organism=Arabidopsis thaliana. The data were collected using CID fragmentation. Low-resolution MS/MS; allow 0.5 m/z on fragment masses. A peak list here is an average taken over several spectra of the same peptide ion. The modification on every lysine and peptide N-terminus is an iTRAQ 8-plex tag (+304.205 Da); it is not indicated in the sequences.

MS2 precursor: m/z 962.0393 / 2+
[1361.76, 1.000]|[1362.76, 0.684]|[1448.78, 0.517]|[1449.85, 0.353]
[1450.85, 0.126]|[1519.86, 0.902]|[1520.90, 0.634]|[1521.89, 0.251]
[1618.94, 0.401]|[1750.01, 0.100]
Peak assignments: 1361.76 -> y12+, 1362.76 -> y12+ 13C, 1448.78 -> y13+, 1449.85 -> y13+ 13C, 1519.86 -> y14+, 1520.90 -> y14+ 13C
Sequences that fit:
1. VASPQQAQEVHVAVR (weak, 60%)